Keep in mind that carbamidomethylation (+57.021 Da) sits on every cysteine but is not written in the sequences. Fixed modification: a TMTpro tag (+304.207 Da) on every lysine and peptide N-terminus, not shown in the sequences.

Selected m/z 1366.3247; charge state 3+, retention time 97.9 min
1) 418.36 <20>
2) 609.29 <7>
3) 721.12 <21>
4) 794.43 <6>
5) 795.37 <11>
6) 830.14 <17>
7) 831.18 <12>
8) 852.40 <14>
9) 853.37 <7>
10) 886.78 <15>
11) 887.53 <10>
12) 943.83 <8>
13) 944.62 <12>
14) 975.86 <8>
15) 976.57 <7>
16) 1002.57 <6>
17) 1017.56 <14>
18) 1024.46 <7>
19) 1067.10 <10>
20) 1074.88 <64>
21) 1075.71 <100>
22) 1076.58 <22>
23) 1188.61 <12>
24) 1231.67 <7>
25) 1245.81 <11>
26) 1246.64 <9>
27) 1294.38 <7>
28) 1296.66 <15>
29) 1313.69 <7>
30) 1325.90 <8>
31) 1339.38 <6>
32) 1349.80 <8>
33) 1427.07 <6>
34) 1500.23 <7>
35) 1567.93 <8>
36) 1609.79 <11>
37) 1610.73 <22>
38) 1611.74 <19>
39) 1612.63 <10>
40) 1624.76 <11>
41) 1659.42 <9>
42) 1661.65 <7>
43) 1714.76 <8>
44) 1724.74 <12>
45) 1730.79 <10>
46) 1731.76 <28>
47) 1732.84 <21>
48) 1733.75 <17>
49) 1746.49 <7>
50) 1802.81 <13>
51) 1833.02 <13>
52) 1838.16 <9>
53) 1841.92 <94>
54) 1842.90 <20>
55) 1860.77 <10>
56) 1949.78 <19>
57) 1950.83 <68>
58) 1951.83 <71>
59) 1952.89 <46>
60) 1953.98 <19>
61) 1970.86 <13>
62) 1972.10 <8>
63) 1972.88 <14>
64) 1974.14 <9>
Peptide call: IPPNFEVSHDFAINFDPENPECEEISGVIASYR
How sure: fairly confident, 90%
Other candidates: none
PTMs: only the fixed ones
Elemental formula: C177[13C]7H271N43[15N]2O59S
Calculated mass: 4095.9485 Da
Precursor error: +0.9 ppm
Bonds covered: 14 of 32
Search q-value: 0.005
Organism: Homo sapiens
Stretches of unproven order: P2-F5, V7-S8, F15-D16, P17-N19, P20-I25, S26-V28, I29-R33
Labelled peaks: 418.36 is b1 | 609.29 is y5 | 721.12 is b10^2 | 794.43 is b11^2 | 830.14 is b12^2 | 852.40 is y8 | 853.37 is y8+i | 886.78 is b13^2 | 943.83 is b14^2 | 975.86 is y17^2 | 1002.57 is b6 | 1074.88 is b16^2 | 1075.71 is y28^3 | 1188.61 is b8 | 1325.90 is b9 | 1609.79 is y14 | 1949.78 is y17

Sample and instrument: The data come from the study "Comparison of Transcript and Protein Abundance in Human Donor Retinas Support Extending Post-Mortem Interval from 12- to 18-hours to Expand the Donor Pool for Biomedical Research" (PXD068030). The sample originates from Homo sapiens. Sample details: material: retina (macular punch inferior to fovea); mixed in multiplex: post-mortem interval 12 h and 18 h, 7 donors; fraction: high pH fraction 26% acetonitrile. Digestion protease: trypsin. Precursors were fragmented using CID; instrument: Orbitrap Eclipse. Fragments were measured at unit resolution, so match them within 0.5 m/z.